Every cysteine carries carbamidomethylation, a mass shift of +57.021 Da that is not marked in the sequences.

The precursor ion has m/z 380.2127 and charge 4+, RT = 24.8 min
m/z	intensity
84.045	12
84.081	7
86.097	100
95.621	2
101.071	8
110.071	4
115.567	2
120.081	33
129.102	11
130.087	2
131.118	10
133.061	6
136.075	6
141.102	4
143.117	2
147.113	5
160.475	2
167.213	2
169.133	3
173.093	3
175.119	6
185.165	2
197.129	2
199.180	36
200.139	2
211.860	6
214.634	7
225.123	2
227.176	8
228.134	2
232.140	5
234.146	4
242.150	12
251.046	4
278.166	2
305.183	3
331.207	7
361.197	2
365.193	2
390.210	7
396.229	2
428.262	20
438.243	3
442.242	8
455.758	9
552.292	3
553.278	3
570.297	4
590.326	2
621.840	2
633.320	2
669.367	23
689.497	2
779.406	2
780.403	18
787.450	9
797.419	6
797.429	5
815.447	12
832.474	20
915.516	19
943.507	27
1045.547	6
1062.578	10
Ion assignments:
y1 175.119
y2 232.140
y3 331.207
y4 428.262
y4^2+ 214.634
b8 815.447
b9 943.507
b8-H2O 797.429
a8 787.450
a9 915.516
internal AGL 242.150
imm Q-NH3 84.045
imm L/I 86.097
imm Q 101.071
imm F 120.081
First choice: SRSSRAGLQFPVGR 0.90
Theoretical neutral mass: 1516.8223 Da; Mass error: -0.4 ppm; Explained intensity: 50%; Bonds covered: 6 of 13; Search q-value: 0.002; Observed mass: 1516.822 Da; Residues the ladder does not order: S1-L8

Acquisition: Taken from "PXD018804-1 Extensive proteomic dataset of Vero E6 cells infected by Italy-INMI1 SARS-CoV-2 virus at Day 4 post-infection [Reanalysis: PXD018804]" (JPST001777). Proteomic profiling of Vero E6 cells infected with the SARS-CoV-2 isolate Italy-INMI1, aimed at defining viral peptides suitable for detection. Cells were harvested 4 days after infection at a multiplicity of infection of 0.01. Infected Vero E6 cell proteins digested and analysed by shotgun LC-MS/MS on a Q Exactive HF; data reprocessed with MaxQuant. The digest was prepared with trypsin. The data come from Q Exactive HF.